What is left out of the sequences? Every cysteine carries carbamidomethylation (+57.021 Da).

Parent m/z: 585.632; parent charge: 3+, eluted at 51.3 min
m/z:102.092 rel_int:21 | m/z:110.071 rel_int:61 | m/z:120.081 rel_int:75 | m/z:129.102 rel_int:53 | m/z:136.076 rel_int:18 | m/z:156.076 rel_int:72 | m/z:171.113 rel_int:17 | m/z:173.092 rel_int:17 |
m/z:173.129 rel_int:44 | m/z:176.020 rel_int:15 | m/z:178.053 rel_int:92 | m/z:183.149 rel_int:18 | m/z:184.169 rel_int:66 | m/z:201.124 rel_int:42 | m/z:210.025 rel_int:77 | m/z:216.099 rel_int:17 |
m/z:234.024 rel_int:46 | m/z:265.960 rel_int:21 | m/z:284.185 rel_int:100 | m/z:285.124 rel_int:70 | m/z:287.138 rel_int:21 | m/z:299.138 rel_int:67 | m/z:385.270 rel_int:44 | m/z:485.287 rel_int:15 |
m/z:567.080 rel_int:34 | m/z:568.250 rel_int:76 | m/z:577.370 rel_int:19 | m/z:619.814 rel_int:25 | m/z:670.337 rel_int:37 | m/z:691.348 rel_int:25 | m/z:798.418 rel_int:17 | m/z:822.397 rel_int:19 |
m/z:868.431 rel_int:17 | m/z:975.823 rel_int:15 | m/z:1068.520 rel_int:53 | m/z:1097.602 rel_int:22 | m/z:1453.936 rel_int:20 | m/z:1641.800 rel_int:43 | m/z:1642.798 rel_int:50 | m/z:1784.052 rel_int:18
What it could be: {"LSNTTAVAEAWARLDH": "fairly confident, 90%"}
Chemical formula: C76H119N23O25
Bond coverage: 7 of 15
Residues whose order the peaks leave open: N3-T4, A6-V7, A8-E9, A10-D15
Annotation: 110.07 is immonium H | 156.08 is y1+ | 173.13 is a2+ | 201.12 is b2+ | 619.81 is y11++ | 670.34 is y12++ | 868.43 is y7+ | 1068.52 is y9+ | 1641.80 is y15+ | 1642.80 is y15+ isotope

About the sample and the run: Sample: Homo sapiens. Recorded for this sample: material: blood plasma; extract: acetonitrile precipitation and HLB solid-phase extraction (peptides). These are peptides measured without any protease digest. Spectrometer: Q Exactive.